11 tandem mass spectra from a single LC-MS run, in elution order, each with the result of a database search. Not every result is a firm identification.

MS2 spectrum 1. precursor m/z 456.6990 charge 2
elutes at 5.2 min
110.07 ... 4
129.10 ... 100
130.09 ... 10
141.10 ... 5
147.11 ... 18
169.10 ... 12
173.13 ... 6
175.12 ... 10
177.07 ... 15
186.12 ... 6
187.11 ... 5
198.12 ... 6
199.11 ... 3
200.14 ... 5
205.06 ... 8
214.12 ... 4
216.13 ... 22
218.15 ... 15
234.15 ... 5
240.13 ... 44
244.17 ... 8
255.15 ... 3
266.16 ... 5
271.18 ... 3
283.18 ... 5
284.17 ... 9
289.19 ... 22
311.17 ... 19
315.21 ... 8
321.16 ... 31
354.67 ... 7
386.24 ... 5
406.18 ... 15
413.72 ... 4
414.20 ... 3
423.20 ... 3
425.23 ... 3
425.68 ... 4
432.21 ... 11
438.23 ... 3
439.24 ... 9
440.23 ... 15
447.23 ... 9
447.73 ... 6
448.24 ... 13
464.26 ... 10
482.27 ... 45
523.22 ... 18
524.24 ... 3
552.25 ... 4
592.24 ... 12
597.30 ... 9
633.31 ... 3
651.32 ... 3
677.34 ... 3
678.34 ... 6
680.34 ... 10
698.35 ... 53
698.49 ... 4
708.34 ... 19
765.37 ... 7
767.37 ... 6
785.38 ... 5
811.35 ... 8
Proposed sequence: TCGKSDC[+71.0371]K
Est. probability: 0.75
Precursor neutral mass: 911.383 Da
Fragment ions:
* 147.11 = y1
* 321.16 = y2
* 523.22 = y4
* 651.32 = y5
* 708.34 = y6
* 354.67 = y6^2+
* 811.35 = y7
* 406.18 = y7^2+
* 205.06 = b2
* 592.24 = b6
* 129.10 = y1-H2O
* 130.09 = y1-NH3
* 633.31 = y5-H2O
* 177.07 = a2

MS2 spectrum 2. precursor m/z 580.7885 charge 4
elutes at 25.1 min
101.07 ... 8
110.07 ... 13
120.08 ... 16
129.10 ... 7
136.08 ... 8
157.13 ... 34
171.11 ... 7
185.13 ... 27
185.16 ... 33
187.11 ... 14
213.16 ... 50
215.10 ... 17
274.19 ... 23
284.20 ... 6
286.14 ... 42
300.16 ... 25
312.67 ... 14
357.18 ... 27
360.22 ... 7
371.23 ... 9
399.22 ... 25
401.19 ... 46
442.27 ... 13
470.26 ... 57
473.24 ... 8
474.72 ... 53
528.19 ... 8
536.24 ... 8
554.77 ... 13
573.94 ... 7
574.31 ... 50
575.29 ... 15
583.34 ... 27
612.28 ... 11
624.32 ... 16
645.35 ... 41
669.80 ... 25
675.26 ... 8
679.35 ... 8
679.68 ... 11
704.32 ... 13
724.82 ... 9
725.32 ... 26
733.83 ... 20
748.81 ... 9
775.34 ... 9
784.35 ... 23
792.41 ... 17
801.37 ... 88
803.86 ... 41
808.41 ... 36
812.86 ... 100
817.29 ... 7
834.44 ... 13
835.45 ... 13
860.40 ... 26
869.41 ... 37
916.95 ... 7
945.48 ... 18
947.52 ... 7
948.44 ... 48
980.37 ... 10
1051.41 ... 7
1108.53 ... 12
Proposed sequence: LADVAIIGTQDDYHYAPC[+71.0371]RK
Est. probability: 0.70
Precursor neutral mass: 2319.125 Da
Fragment ions:
* 574.31 = y4
* 645.35 = y5
* 808.41 = y6
* 945.48 = y7
* 473.24 = y7^2+
* 1108.53 = y8
* 554.77 = y8^2+
* 612.28 = y9^2+
* 669.80 = y10^2+
* 733.83 = y11^2+
* 784.35 = y12^2+
* 812.86 = y13^2+
* 869.41 = y14^2+
* 185.13 = b2
* 300.16 = b3
* 399.22 = b4
* 470.26 = b5
* 583.34 = b6
* 129.10 = y1-H2O
* 724.82 = y11-H2O^2+
* 725.32 = y11-NH3^2+
* 775.34 = y12-H2O^2+
* 803.86 = y13-H2O^2+
* 860.40 = y14-H2O^2+
* 916.95 = y15-H2O^2+
* 157.13 = a2
* 371.23 = a4
* 442.27 = a5
* 171.11 = int VA
* 187.11 = int DV-CO
* 215.10 = int DV
* 284.20 = int VAI
* 286.14 = int ADV
* 357.18 = int ADVA
* 101.07 = Q immonium
* 110.07 = H immonium
* 136.08 = Y immonium

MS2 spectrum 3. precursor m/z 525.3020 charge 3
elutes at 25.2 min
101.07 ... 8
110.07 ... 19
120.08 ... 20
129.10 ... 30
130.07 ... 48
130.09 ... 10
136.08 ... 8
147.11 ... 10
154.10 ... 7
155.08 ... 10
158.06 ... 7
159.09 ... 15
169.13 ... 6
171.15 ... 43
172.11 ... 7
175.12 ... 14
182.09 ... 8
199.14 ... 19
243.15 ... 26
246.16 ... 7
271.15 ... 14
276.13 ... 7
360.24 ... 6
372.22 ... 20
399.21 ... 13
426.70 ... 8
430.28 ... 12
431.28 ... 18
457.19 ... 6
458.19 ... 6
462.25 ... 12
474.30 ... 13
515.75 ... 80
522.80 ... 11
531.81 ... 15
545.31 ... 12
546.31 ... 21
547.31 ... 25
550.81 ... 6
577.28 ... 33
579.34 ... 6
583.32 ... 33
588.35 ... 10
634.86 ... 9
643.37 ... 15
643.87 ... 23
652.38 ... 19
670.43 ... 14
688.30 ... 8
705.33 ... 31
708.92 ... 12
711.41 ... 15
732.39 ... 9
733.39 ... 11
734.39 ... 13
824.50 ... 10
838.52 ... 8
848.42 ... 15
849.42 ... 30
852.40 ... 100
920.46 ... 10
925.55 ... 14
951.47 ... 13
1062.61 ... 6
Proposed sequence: [+26.0157]-MLQLHTIKPNPGAK
Est. probability: 0.90
Precursor neutral mass: 1572.884 Da
Fragment ions:
* 147.11 = y1
* 372.22 = y4
* 583.32 = y6
* 711.41 = y7
* 824.50 = y8
* 925.55 = y9
* 1062.61 = y10
* 531.81 = y10^2+
* 588.35 = y11^2+
* 652.38 = y12^2+
* 708.92 = y13^2+
* 158.06 = b1
* 271.15 = b2
* 399.21 = b3
* 129.10 = y1-H2O
* 130.09 = y1-NH3
* 522.80 = y10-H2O^2+
* 579.34 = y11-H2O^2+
* 643.37 = y12-H2O^2+
* 643.87 = y12-NH3^2+
* 732.39 = b6-H2O
* 130.07 = a1
* 243.15 = a2
* 101.07 = Q immonium
* 110.07 = H immonium

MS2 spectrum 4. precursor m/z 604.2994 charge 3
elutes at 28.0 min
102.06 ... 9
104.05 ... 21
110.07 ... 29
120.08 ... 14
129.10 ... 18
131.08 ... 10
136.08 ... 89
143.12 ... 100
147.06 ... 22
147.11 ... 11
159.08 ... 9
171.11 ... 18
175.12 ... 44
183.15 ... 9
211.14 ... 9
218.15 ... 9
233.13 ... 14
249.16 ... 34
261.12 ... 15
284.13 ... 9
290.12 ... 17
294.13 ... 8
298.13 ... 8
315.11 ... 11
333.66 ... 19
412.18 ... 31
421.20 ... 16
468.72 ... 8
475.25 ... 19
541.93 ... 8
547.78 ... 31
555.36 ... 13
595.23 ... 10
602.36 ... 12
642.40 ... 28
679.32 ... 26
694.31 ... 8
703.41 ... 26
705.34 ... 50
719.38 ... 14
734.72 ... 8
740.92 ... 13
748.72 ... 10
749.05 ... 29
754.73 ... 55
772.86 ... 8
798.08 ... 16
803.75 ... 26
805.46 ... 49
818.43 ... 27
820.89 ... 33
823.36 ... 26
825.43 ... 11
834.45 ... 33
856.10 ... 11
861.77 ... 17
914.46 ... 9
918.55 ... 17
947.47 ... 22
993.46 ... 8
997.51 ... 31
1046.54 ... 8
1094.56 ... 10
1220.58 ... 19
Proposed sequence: GLPWHC[+71.0371]VELTEEQAK
Est. probability: 0.75
Precursor neutral mass: 1809.876 Da
Fragment ions:
* 147.11 = y1
* 218.15 = y2
* 475.25 = y4
* 705.34 = y6
* 818.43 = y7
* 947.47 = y8
* 1046.54 = y9
* 1220.58 = y10
* 679.32 = y11^2+
* 820.89 = y13^2+
* 171.11 = b2
* 993.46 = b8
* 129.10 = y1-H2O
* 143.12 = a2
* 421.20 = int PWH
* 694.31 = int PWHC[+71.0371]V
* 823.36 = int PWHC[+71.0371]VE
* 102.06 = E immonium
* 110.07 = H immonium

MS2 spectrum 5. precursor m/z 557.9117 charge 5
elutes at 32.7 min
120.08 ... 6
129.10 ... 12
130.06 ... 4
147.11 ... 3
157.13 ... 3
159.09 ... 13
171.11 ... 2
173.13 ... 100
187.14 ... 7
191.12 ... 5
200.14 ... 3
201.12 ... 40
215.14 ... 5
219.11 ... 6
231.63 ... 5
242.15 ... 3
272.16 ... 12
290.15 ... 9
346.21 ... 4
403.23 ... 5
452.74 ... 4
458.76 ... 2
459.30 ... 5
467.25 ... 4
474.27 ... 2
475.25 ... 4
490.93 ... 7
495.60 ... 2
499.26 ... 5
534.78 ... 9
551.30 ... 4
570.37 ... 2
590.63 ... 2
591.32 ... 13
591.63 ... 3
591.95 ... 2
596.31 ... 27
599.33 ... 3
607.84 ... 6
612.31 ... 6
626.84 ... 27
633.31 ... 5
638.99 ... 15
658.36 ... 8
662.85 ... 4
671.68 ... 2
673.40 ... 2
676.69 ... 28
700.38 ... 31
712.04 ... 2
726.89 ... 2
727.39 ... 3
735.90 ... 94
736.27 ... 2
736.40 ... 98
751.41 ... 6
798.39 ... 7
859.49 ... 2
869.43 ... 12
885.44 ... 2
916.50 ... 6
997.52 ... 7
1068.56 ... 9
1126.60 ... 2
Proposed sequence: ITSTLTLKN[+0.9840]PTLWTLNAPHLYKMK
Est. probability: 0.80
Could also be: ITSTLTLKNPTLWTLNAPHLYKMK with an M+1 precursor (confidence 0.10)
Deamidation and a 13C precursor both add about 1 Da.
Precursor neutral mass: 2784.522 Da
Fragment ions (first sequence):
* 147.11 = y1
* 916.50 = y7
* 458.76 = y7^2+
* 551.30 = y9^2+
* 607.84 = y10^2+
* 658.36 = y11^2+
* 751.41 = y12^2+
* 215.14 = b2
* 129.10 = y1-H2O
* 599.33 = b6-H2O
* 187.14 = a2
* 159.09 = W immonium

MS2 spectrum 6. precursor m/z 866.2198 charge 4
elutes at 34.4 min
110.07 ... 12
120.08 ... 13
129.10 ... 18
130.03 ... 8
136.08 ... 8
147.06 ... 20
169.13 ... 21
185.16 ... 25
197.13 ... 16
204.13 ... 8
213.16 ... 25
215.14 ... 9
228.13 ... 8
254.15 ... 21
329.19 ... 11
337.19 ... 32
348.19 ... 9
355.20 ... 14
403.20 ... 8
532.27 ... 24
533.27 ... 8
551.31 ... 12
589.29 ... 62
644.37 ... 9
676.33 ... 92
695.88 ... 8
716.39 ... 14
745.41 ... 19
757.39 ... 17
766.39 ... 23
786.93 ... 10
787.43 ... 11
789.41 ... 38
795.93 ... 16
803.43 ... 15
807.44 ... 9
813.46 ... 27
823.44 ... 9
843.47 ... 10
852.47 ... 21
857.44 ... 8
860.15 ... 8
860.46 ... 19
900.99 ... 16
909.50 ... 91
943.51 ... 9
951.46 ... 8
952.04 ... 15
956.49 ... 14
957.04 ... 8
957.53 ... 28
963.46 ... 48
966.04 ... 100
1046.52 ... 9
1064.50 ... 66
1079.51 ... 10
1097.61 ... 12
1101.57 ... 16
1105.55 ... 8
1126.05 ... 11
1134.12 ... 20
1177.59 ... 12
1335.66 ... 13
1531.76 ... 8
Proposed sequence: LVLTGADKHNLNNVTLNIPVGTLTC[+71.0371]ISGPSGSGK
Est. probability: 0.75
Precursor neutral mass: 3460.850 Da
Fragment ions:
* 204.13 = y2
* 348.19 = y4
* 532.27 = y6
* 589.29 = y7
* 676.33 = y8
* 789.41 = y9
* 963.46 = y10
* 1064.50 = y11
* 1177.59 = y12
* 1335.66 = y14
* 766.39 = y16^2+
* 213.16 = b2
* 695.88 = b13^2+
* 745.41 = b14^2+
* 795.93 = b15^2+
* 852.47 = b16^2+
* 909.50 = b17^2+
* 966.04 = b18^2+
* 129.10 = y1-H2O
* 757.39 = y16-H2O^2+
* 786.93 = b15-H2O^2+
* 787.43 = b15-NH3^2+
* 843.47 = b16-H2O^2+
* 900.99 = b17-NH3^2+
* 957.04 = b18-H2O^2+
* 957.53 = b18-NH3^2+
* 1134.12 = b22-H2O^2+
* 185.16 = a2
* 169.13 = int PV-CO
* 197.13 = int PV
* 215.14 = int LT
* 228.13 = int NL
* 254.15 = int PVG
* 355.20 = int PVGT
* 110.07 = H immonium

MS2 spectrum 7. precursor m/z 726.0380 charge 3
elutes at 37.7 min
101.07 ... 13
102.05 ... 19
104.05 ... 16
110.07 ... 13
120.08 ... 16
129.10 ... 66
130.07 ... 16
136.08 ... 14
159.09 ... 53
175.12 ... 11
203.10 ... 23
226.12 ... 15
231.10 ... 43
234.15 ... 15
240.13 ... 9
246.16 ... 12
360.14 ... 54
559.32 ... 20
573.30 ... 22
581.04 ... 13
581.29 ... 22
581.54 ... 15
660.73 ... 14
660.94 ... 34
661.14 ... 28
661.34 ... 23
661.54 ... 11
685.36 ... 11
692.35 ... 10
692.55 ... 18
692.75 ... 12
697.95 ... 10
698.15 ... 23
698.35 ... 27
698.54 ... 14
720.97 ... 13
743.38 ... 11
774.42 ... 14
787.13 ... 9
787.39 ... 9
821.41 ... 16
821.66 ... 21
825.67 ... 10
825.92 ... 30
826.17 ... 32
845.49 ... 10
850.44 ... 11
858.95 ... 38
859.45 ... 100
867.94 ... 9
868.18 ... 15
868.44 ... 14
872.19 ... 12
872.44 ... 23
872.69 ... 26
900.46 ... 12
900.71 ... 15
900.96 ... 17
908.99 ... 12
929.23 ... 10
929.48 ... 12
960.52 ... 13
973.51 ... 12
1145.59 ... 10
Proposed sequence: TEEVPQTVNVITRDLMDSK with an M+1 precursor
Est. probability: 0.50
Could also be: TEEVPQTVN[+0.9840]VITRDLMDSK (confidence 0.10)
Deamidation and a 13C precursor both add about 1 Da.
Precursor neutral mass: 2175.092 Da (M+1 peak)
Fragment ions (first sequence):
* 234.15 = y2
* 858.95 = y15^2+
* 231.10 = b2
* 360.14 = b3
* 129.10 = y1-H2O
* 850.44 = y15-NH3^2+
* 203.10 = a2
* 101.07 = Q immonium
* 102.05 = E immonium
* 104.05 = M immonium
* 859.45 = y15^2+ M+1

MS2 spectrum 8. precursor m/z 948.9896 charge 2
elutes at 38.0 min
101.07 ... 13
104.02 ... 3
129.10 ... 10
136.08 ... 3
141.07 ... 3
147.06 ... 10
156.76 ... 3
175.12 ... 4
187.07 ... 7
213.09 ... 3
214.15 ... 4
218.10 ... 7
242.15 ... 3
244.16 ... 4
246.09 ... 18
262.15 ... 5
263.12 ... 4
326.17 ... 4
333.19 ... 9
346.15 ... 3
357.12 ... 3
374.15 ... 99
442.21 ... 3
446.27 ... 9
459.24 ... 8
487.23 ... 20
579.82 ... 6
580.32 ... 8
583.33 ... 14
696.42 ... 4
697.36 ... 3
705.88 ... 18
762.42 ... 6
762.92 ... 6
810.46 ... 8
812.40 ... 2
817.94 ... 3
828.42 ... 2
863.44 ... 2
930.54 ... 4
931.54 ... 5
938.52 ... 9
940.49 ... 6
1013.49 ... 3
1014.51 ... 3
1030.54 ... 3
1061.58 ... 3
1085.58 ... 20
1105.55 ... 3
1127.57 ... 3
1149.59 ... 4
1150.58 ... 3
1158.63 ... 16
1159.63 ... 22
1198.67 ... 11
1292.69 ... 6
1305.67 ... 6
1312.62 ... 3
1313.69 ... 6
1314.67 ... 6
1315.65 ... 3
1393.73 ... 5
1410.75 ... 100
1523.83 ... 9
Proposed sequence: C[+71.0371]AQLPDIFQNIHLASR
Est. probability: 0.70
Precursor neutral mass: 1895.965 Da
Fragment ions:
* 175.12 = y1
* 262.15 = y2
* 333.19 = y3
* 446.27 = y4
* 583.33 = y5
* 696.42 = y6
* 810.46 = y7
* 938.52 = y8
* 1085.58 = y9
* 1198.67 = y10
* 1313.69 = y11
* 1410.75 = y12
* 705.88 = y12^2+
* 1523.83 = y13
* 762.42 = y13^2+
* 246.09 = b2
* 374.15 = b3
* 487.23 = b4
* 812.40 = b7
* 1393.73 = y12-NH3
* 697.36 = y12-NH3^2+
* 817.94 = y14-NH3^2+
* 357.12 = b3-NH3
* 147.06 = a1
* 218.10 = a2
* 346.15 = a3
* 459.24 = a4
* 940.49 = precursor-NH3^2+
* 213.09 = int PD
* 214.15 = int QL-CO
* 242.15 = int QL
* 326.17 = int LPD
* 101.07 = Q immonium
* 762.92 = y13^2+ M+1

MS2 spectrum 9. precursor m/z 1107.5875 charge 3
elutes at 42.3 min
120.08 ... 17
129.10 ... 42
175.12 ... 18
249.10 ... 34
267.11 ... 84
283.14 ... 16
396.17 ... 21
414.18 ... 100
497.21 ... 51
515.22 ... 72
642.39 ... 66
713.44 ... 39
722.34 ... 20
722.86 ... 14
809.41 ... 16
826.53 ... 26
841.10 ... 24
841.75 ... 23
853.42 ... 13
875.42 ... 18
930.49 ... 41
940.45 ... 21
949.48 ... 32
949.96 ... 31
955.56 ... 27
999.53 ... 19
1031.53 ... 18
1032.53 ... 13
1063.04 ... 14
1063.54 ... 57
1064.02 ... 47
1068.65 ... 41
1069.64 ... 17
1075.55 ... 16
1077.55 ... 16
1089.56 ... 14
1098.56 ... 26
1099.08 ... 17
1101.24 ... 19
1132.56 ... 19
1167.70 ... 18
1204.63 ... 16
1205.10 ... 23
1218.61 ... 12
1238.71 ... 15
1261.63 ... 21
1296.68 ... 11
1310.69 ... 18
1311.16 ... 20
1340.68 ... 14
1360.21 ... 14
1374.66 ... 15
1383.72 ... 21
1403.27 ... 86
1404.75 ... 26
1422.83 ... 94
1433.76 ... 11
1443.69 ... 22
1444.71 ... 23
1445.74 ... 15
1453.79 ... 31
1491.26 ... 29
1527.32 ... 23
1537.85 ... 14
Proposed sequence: EHFTPGAIQLNDVKMTDPSAVLELAPGSILR with an M+1 precursor
Est. probability: 0.90
Precursor neutral mass: 3319.741 Da (M+1 peak)
Fragment ions:
* 175.12 = y1
* 642.39 = y6
* 713.44 = y7
* 955.56 = y9
* 1068.65 = y10
* 1167.70 = y11
* 1422.83 = y14
* 1537.85 = y15
* 1403.27 = y27^2+
* 1453.79 = y28^2+
* 1527.32 = y29^2+
* 267.11 = b2
* 414.18 = b3
* 515.22 = b4
* 853.42 = b8
* 249.10 = b2-H2O
* 396.17 = b3-H2O
* 497.21 = b4-H2O
* 1077.55 = b10-NH3
* 940.45 = b17-H2O^2+
* 1101.24 = precursor-H2O^3+
* 120.08 = F immonium

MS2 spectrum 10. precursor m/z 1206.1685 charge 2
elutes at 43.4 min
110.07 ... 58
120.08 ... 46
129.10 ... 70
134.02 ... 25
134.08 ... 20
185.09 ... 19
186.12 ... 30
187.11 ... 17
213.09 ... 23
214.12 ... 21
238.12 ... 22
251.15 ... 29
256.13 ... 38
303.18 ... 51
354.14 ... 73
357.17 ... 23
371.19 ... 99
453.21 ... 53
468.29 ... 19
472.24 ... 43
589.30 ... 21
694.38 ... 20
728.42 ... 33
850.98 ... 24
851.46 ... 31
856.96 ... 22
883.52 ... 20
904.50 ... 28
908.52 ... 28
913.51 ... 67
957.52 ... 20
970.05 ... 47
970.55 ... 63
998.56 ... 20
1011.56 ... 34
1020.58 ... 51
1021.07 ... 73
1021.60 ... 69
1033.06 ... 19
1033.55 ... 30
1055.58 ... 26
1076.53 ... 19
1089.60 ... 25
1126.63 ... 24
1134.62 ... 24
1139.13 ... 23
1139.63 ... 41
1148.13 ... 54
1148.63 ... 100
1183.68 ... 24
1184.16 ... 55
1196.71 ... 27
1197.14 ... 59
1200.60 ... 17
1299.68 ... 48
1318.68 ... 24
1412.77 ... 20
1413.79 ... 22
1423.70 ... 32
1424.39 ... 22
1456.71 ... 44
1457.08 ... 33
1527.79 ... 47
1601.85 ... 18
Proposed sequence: TPRLPETLLYDLDGKLITPSAP with an M+1 precursor
Est. probability: 0.99
Precursor neutral mass: 2410.322 Da (M+1 peak)
Fragment ions:
* 187.11 = y2
* 371.19 = y4
* 472.24 = y5
* 883.52 = y9
* 998.56 = y10
* 468.29 = b4
* 694.38 = b6
* 908.52 = b8
* 1021.60 = b9
* 1299.68 = b11
* 1412.77 = b12
* 1527.79 = b13
* 856.96 = b15^2+
* 913.51 = b16^2+
* 970.05 = b17^2+
* 1020.58 = b18^2+
* 1148.13 = b21^2+
* 256.13 = y3-H2O
* 904.50 = b16-H2O^2+
* 1011.56 = b18-H2O^2+
* 1139.13 = b21-H2O^2+
* 1139.63 = b21-NH3^2+
* 1197.14 = precursor-NH3^2+
* 357.17 = int TPSA
* 970.55 = b17^2+ M+1
* 1148.63 = b21^2+ M+1

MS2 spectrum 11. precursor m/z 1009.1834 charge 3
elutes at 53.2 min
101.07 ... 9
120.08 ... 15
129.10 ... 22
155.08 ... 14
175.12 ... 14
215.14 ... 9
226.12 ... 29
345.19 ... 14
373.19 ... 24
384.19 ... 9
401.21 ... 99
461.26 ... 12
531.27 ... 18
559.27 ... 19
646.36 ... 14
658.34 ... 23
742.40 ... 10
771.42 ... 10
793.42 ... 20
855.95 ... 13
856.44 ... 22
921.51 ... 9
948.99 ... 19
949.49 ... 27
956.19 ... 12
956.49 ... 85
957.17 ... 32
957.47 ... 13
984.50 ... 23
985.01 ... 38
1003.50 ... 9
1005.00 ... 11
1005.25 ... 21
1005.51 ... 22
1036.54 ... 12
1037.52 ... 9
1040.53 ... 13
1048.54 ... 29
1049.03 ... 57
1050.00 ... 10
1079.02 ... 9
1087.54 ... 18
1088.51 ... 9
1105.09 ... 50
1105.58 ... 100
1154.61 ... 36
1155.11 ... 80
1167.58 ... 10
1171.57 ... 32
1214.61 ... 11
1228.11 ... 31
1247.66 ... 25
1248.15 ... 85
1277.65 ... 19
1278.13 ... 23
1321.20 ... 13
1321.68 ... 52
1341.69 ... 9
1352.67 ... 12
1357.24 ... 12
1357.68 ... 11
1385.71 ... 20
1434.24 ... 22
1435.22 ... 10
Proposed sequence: ASPGAFWVIQAWGGN[+0.9840]PTRELLSGLDPER
Est. probability: 0.20
Could also be: ASPGAFWVIQ[+0.9840]AWGGNPTRELLSGLDPER (confidence 0.10)
The fragments leave the site open.
Precursor neutral mass: 3024.528 Da
Fragment ions (first sequence):
* 175.12 = y1
* 401.21 = y3
* 856.44 = y16^2+
* 985.01 = y18^2+
* 1049.03 = y19^2+
* 1105.58 = y20^2+
* 1155.11 = y21^2+
* 1248.15 = y22^2+
* 1321.68 = y23^2+
* 1385.71 = y25^2+
* 1434.24 = y26^2+
* 956.49 = y26^3+
* 384.19 = b5
* 531.27 = b6
* 949.49 = b18^2+
* 1040.53 = b10-NH3
* 1005.00 = b19-H2O^2+
* 1352.67 = b26-H2O^2+
* 1003.50 = precursor-NH3^3+
* 155.08 = int PG
* 226.12 = int PGA
* 101.07 = Q immonium
* 120.08 = F immonium
* 1005.51 = b19-H2O^2+ M+1

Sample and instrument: Taxonomy: Akkermansia muciniphila ATCC BAA-835. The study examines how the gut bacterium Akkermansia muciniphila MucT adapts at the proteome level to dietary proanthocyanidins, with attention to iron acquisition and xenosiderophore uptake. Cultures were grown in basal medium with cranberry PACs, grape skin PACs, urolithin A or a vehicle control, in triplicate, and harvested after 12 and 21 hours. Conditions of this sample: strain: MucT (ATCC BAA-835); material: cells; medium: basal medium; treatment: vehicle control; time: 21 h. Peptides were produced with trypsin as the protease. Note that the data were acquired on Orbitrap Exploris 480 with HCD fragmentation.